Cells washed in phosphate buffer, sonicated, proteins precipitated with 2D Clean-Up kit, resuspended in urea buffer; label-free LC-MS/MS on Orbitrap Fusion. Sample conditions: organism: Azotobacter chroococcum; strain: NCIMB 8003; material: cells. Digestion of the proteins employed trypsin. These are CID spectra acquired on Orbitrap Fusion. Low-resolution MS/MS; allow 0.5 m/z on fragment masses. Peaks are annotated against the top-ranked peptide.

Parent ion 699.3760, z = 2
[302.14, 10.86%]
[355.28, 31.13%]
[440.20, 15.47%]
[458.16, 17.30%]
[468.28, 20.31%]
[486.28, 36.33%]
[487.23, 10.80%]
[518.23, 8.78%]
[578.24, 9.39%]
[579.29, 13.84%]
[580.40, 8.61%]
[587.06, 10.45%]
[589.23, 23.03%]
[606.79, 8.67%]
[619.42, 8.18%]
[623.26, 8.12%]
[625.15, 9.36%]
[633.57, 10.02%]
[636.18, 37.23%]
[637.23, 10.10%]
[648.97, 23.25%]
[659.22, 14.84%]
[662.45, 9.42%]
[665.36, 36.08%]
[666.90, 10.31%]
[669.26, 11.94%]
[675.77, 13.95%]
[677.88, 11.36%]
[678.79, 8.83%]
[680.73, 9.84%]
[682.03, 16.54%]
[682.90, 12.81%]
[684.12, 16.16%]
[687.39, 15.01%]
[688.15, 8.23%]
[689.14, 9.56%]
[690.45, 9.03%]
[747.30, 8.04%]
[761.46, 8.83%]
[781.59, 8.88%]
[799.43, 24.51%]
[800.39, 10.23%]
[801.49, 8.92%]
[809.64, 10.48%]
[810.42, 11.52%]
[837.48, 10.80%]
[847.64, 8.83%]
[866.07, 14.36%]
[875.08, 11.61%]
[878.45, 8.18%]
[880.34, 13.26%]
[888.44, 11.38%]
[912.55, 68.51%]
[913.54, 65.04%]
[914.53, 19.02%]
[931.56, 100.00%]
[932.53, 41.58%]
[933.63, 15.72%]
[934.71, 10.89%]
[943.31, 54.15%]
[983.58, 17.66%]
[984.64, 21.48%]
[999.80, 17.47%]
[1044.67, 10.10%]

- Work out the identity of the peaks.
  518.23 = y4, 589.23 = y5 +A, 912.55 = y8 +PLL, 983.58 = y9 +A, 302.14 = b3 +GED, 486.28 = b5 +IA, 809.64 = b8 +PLL, 468.28 = b5-18, 458.16 = a5, 690.45 = parent-18(2+), 487.23 = b5 isotope

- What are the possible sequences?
  GEDIAPLLAEVDR (very strong)